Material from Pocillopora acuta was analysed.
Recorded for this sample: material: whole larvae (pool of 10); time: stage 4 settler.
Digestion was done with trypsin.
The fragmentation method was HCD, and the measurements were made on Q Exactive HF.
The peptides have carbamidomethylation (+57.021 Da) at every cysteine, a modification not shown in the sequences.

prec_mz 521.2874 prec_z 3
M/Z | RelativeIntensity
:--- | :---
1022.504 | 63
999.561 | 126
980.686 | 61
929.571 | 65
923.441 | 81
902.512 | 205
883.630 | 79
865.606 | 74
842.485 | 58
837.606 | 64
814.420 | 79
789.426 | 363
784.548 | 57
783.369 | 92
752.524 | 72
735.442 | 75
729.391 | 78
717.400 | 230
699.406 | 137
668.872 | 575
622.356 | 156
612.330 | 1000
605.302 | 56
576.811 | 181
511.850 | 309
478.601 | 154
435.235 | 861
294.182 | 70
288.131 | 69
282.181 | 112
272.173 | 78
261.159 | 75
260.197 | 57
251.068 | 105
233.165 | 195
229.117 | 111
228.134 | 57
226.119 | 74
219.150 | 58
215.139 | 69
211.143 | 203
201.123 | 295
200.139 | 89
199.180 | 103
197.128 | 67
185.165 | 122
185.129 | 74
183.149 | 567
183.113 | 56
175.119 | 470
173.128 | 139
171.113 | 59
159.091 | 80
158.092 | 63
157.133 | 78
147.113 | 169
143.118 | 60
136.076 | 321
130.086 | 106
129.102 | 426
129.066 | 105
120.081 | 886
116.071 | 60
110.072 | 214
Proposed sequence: GAPLAIVSFRDPYR [90%]
Modified residues: none
Molecular formula: C72H112N20O19
Theoretical neutral mass: 1560.8413 Da
Explained intensity: 54%
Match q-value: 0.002
Annotated peaks:
y1: 175.119
y3: 435.235
y9^2: 576.811
y10^2: 612.330
y11^2: 668.872
y12^2: 717.400
y12^3: 478.601
b2: 129.066
b3: 226.119
y1-NH3: 158.092
y7-NH3: 923.441
y8-NH3: 1022.504
internal LA-CO: 157.133
internal PL-CO: 183.149
internal LA: 185.129
internal PL: 211.143
internal APL: 282.181
F immonium: 120.081
Y immonium: 136.076